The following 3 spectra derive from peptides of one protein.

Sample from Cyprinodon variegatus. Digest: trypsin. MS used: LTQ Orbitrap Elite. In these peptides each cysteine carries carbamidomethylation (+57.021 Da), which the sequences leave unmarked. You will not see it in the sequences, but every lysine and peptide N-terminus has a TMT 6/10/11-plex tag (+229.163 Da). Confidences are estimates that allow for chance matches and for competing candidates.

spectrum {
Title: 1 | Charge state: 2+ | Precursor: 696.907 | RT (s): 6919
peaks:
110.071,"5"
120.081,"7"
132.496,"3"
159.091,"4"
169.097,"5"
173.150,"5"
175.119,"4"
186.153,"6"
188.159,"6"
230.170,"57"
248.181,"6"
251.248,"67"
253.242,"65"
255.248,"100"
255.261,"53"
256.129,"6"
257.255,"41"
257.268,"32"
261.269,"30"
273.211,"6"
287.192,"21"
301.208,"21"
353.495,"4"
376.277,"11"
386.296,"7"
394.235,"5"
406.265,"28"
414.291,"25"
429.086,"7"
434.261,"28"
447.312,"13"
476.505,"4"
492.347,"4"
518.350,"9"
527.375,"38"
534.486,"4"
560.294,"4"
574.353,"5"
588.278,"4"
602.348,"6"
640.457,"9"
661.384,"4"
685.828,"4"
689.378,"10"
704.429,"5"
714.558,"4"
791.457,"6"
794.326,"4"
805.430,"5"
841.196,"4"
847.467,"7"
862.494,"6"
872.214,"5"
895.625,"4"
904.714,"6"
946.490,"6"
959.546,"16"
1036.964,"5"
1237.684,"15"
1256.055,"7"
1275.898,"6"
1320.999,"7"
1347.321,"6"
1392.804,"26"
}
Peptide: GFPASWAAK, 99%
Fragment ions:
mz,ion
376.277,y1 +K
447.312,y2 +A
518.350,y3 +A
704.429,y4 +W
791.457,y5 +S
862.494,y6 +A
959.546,y7 +P
287.192,b1 +G
434.261,b2 +F
602.348,b4 +PA
689.378,b5 +S
946.490,b7 +WA
406.265,a2
574.353,a4
661.384,a5
1392.804,prec
120.081,immonium F
159.091,immonium W
230.170,cleaved tag

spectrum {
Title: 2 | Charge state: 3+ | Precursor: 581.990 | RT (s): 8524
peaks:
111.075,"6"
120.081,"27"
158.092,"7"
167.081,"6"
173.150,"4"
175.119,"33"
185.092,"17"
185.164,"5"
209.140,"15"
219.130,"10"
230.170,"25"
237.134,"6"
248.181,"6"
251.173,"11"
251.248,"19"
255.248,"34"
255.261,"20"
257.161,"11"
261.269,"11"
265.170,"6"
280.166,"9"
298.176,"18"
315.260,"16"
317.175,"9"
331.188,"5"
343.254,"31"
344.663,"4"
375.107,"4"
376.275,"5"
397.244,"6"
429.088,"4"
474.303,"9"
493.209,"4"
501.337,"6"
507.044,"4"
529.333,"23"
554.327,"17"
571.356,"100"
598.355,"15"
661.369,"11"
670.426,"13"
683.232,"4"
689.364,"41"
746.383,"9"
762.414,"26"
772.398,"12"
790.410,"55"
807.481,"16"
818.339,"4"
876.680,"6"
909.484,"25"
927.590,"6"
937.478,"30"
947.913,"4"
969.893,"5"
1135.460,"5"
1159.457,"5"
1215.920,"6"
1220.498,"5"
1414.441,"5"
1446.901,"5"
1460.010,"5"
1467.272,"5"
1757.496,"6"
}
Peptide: LWCTFHVPSLVR, 99%
Fragment ions:
mz,ion
175.119,y1 +R
474.303,y4 +SLV
571.356,y5 +P
670.426,y6 +V
807.481,y7 +H
343.254,b1 +L
529.333,b2 +W
689.364,b3 +C
790.410,b4 +T
937.478,b5 +F
158.092,y1-17
257.161,y2-17
554.327,y5-17
772.398,b4-18
315.260,a1
501.337,a2
661.369,a3
762.414,a4
909.484,a5
167.081,int PS-18
185.092,int PS
209.140,int HV-28
237.134,int HV
280.166,int PSL-18
298.176,int PSL
397.244,int VPSL
120.081,immonium F
230.170,cleaved tag

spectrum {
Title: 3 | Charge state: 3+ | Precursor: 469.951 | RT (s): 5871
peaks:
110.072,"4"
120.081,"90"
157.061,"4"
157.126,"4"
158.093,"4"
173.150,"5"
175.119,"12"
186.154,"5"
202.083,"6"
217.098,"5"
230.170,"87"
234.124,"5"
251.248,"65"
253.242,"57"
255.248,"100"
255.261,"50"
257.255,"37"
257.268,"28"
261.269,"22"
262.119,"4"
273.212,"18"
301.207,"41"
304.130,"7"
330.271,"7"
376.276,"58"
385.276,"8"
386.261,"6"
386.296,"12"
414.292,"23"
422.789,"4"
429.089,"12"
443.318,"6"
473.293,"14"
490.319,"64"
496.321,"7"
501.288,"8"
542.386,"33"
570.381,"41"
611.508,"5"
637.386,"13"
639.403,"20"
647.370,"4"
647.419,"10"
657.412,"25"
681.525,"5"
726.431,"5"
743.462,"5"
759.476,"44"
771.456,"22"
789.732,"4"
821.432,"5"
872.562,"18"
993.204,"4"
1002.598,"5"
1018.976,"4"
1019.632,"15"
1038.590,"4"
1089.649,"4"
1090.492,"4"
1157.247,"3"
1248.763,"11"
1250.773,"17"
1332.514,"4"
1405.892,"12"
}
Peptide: AIGVSNFNK, 99%
Fragment ions:
mz,ion
376.276,y1 +K
490.319,y2 +N
637.386,y3 +F
301.207,b1 +A
414.292,b2 +I
570.381,b4 +GV
657.412,b5 +S
771.456,b6 +N
473.293,y2-17
821.432,y5-17
639.403,b5-18
273.212,a1
386.296,a2
443.318,a3
542.386,a4
743.462,a6
120.081,immonium F
230.170,cleaved tag

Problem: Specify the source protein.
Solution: aldose reductase (A0A3Q2FHM3).

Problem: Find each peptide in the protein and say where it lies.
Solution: LWCTFHVPSLVR (79-90), AIGVSNFNK (156-164), GFPASWAAK (298-306).

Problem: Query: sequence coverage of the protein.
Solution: The coverage comes to 30 of 316 residues, or 9%.